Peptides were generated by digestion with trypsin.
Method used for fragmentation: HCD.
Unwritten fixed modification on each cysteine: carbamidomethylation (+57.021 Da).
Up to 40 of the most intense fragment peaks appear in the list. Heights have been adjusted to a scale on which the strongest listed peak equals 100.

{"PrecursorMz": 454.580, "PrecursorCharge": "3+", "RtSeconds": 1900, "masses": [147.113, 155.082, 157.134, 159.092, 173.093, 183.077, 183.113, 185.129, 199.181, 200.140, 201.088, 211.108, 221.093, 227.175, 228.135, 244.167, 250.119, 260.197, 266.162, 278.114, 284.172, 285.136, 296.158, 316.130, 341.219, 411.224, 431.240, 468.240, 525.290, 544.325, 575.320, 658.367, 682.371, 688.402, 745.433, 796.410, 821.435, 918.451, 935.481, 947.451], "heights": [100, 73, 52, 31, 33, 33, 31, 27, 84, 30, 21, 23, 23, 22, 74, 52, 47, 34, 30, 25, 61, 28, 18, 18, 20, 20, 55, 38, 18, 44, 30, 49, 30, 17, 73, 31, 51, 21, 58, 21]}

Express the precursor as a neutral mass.
(m/z − 1.00728) × 3 = 1360.718 Da.

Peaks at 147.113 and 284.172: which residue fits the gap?
The match is histidine (H): gap 137.059, residue mass 137.059.

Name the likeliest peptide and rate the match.
EALLNYNLFHK - 99%

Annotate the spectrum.
147.11 y1; 173.09 a2; 183.08 b2-18; 201.09 b2; 266.16 y2-18; 284.17 y2; 296.16 b3-18; 341.22 int. LLN; 411.22 y6^2; 431.24 y3; 468.24 y7^2; 544.33 y4; 658.37 y5; 821.44 y6; 918.45 y7-17; 935.48 y7

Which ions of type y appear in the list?
y1, y2, y3, y4, y5, y6 and y7.

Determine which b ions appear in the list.
b2.